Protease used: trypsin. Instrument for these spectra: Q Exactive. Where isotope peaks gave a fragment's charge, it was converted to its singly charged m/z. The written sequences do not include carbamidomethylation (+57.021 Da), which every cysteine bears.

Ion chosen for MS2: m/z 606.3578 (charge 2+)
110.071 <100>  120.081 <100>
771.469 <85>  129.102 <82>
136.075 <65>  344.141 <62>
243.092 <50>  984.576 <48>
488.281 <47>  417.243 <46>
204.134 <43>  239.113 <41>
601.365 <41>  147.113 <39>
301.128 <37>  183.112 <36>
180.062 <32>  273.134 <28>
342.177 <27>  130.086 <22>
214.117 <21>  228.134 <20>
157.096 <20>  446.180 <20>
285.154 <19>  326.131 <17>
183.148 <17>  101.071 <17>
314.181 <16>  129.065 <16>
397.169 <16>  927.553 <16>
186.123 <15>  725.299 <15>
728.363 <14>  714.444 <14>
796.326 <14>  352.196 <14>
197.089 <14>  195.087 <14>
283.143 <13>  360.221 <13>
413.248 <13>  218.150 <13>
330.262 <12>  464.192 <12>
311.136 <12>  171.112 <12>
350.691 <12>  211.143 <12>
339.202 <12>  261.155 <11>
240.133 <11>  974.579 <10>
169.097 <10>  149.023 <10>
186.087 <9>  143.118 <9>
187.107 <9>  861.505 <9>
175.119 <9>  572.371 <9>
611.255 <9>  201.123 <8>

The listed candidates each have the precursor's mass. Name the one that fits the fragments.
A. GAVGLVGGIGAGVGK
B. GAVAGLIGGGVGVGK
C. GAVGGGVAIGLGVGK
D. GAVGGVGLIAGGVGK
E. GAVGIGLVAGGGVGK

D. Matched fragment ions of the b and y series: 10 for A, 6 for B, 10 for C, 14 for D and 9 for E.

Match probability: 99%
Identified fragments:
ion	m/z
a2	101.071
b2	129.065
y1-H2O	129.102
y1-NH3	130.086
y1	147.113
internal AGG	186.087
y2-H2O	186.123
y2-NH3	187.107
y2	204.134
internal VGG	214.117
b3	228.134
b4	285.154
a5	314.181
b5	342.177
y4	360.221
y5	417.243
y6	488.281
y7	601.365
y8	714.444
y9	771.469
y11	927.553
y12	984.576